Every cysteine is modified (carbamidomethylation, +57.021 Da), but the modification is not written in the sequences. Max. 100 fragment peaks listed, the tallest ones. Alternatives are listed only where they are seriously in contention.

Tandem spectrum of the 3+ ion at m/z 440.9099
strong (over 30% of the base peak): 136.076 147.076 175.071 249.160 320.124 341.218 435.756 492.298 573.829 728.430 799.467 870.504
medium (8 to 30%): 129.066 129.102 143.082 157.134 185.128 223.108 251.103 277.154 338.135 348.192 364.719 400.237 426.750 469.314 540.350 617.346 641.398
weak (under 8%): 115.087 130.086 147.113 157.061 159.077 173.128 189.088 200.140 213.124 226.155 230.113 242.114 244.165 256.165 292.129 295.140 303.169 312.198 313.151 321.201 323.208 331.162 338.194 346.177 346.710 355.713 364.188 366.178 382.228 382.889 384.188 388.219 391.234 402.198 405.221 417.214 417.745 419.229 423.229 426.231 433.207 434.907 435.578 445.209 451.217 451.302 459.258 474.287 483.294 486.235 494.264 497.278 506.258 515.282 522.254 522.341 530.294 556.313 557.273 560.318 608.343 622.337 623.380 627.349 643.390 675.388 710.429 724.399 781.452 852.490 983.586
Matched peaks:
  147.113 y1
  244.165 y2
  341.218 y3
  469.314 y4
  540.350 y5
  641.398 y6
  321.201 y6 2+
  728.430 y7
  364.719 y7 2+
  799.467 y8
  400.237 y8 2+
  870.504 y9
  435.756 y9 2+
  983.586 y10
  492.298 y10 2+
  573.829 y11 2+
  382.889 y11 3+
  617.346 y12 2+
  175.071 b2
  338.135 b3
  451.217 b4
  522.254 b5
  129.102 y1-H2O
  130.086 y1-NH3
  226.155 y2-H2O
  323.208 y3-H2O
  451.302 y4-H2O
  312.198 y6-H2O 2+
  355.713 y7-H2O 2+
  781.452 y8-H2O
  391.234 y8-H2O 2+
  852.490 y9-H2O
  426.750 y9-H2O 2+
  483.294 y10-H2O 2+
  608.343 y12-H2O 2+
  157.061 b2-H2O
  320.124 b3-H2O
  433.207 b4-H2O
  147.076 a2
  494.264 a5
  434.907 precursor-H2O 3+
  115.087 int. AA-CO
  143.082 int. AA
  157.134 int. IA-CO
  159.077 int. AS
  185.128 int. IA
  189.088 int. ST
  200.140 int. AK
  223.108 int. SY-CO
  230.113 int. AAS
  249.160 int. YI-CO
  251.103 int. SY
  256.165 int. IAA
  277.154 int. YI
  331.162 int. AAST
  346.177 int. SYI-H2O
  348.192 int. YIA
  364.188 int. SYI
  388.219 int. STAK
  419.229 int. YIAA
  136.076 imm(Y)
What it could be:
  SSYIAASTAKPPK 99%
Modified residues: none | Backbone bonds with an ion: 12 of 12 | Observed mass: 1319.708 Da

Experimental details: Recorded for this sample: run type: standard. Precursor fragmentation: HCD. Origin: chemical peptide synthesis.